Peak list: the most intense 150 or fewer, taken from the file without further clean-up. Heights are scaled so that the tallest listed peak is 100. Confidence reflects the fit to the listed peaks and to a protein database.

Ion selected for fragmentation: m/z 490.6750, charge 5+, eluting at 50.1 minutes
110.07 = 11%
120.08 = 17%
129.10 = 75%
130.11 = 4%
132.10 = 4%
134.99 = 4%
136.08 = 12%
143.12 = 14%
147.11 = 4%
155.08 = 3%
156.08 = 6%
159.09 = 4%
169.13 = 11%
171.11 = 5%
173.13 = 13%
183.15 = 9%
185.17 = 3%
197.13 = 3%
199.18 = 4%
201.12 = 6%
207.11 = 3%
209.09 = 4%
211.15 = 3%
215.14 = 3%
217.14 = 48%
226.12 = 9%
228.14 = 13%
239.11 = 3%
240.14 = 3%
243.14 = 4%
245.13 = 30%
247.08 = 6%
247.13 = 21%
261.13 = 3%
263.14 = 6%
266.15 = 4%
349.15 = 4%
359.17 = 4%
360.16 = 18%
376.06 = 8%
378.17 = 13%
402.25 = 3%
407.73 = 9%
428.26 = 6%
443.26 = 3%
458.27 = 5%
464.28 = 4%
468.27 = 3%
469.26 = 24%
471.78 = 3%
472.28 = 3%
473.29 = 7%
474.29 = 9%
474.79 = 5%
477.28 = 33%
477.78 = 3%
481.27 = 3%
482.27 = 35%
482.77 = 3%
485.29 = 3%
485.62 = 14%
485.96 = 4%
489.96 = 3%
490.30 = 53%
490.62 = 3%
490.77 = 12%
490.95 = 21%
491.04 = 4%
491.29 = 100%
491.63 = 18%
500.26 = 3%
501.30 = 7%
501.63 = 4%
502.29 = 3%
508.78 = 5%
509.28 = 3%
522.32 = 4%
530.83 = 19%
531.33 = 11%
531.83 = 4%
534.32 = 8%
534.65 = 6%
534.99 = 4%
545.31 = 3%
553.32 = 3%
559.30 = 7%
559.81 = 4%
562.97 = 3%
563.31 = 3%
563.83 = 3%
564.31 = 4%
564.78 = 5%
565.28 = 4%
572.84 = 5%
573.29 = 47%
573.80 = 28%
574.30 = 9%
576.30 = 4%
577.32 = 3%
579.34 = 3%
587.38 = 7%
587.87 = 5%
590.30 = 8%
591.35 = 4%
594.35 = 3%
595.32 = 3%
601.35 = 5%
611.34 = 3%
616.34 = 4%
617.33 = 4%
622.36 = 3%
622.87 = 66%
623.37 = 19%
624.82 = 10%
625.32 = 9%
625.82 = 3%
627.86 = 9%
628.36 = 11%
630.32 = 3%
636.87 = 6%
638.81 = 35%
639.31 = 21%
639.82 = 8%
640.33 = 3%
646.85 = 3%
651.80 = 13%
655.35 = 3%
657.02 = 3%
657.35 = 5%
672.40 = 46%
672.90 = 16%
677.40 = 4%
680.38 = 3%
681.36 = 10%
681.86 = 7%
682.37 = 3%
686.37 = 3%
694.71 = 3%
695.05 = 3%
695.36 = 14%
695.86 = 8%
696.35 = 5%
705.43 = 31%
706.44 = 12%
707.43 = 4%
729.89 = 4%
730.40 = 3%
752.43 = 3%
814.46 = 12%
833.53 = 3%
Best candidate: SNFNRRQLEMILNKPGLKYK, probability 0.90
Molecular formula: C109H181N33O29S
Error: -1.5 ppm
Intensity explained: 28%
Bond coverage: 9 of 19
Precursor neutral mass: 2448.339 Da
Peaks accounted for: y1 147.11; y6 705.43; y7 833.53; y8^2+ 474.29; y9^2+ 530.83; y10^2+ 587.38; b3 349.15; b8^2+ 508.78; b9^2+ 573.29; b10^2+ 638.81; b11^2+ 695.36; y1-H2O 129.10; y5-NH3 591.35; y9-NH3^2+ 522.32; b8-NH3^2+ 500.26; b9-NH3^2+ 564.78; F immonium 120.08; Y immonium 136.08; y1-H2O isotope 130.11; y8^2+ isotope 474.79; b8^2+ isotope 509.28; y9^2+ isotope 531.33; y9^2+ 2nd isotope 531.83; b9-NH3^2+ isotope 565.28; b9^2+ isotope 573.80; b9^2+ 2nd isotope 574.30; y10^2+ isotope 587.87; b10^2+ isotope 639.31; b10^2+ 2nd isotope 639.82; b11^2+ isotope 695.86; y6 isotope 706.44

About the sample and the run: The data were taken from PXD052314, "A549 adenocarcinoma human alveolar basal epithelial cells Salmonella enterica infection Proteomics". The study covers Escherichia coli and Homo sapiens. Sample details: strain: A549; material: cells. Note that the peptides were measured with no protease digestion. MS instrument: Orbitrap Exploris 480 | fragmentation: HCD.